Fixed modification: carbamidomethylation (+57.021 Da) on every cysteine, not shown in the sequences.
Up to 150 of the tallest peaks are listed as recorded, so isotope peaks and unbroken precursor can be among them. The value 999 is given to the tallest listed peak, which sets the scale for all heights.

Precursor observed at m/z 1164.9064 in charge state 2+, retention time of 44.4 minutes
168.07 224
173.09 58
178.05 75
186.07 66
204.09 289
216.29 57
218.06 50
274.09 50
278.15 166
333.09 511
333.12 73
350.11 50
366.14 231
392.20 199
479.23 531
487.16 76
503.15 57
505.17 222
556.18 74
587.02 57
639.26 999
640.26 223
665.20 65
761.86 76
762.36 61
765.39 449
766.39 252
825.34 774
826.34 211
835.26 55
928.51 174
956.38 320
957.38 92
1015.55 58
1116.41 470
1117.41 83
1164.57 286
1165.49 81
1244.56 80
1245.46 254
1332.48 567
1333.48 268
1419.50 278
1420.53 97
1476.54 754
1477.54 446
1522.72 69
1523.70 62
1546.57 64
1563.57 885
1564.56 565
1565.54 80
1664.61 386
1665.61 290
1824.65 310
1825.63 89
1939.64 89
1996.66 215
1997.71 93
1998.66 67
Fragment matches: 173.09 b2, 218.06 CG internal, 278.15 y2, 333.09 CGD internal, 333.12 b3, 392.20 y3, 479.23 y4, 487.16 b5-18, 505.17 b5, 639.26 y5, 640.26 y5 isotope, 665.20 b6, 825.34 y6, 826.34 y6 isotope, 835.26 b8-18, 956.38 y7, 957.38 y7 isotope, 1116.41 y8, 1117.41 y8 isotope, 1245.46 y9, 1332.48 y10, 1333.48 y10 isotope, 1419.50 y11, 1476.54 y12, 1477.54 y12 isotope, 1563.57 y13, 1564.56 y13 isotope, 1664.61 y14, 1665.61 y14 isotope, 1824.65 y15
Hits: {"TACGDCTSGSSECMWCSNMK": 0.99}
Mods: only the fixed ones
Theoretical neutral mass: 2327.8044 Da
Mass error: -2.6 ppm
Bond coverage: 16 of 19
Protein: Attractin (ATRN, O75882)
Position in protein: 937-956
Organism: Homo sapiens
Order not fixed by the main ion series: T1-A2, G4-D5, M19-K20

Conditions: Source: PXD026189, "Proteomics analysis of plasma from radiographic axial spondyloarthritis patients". The origin of the sample is Homo sapiens. Plasma proteomics of biologic-naive axial spondyloarthritis patients before and during treatment with the TNF inhibitor adalimumab, sampled at baseline, day 3-5, week 2 and week 14. Patients were classified as responders or non-responders by ASAS20 at week 14 to find markers of treatment effect and response. Conditions of this sample: material: depleted plasma; treatment: adalimumab; clinical group: axial spondyloarthritis, non-responder. Enzyme: trypsin. Which instrument? Q Exactive HF.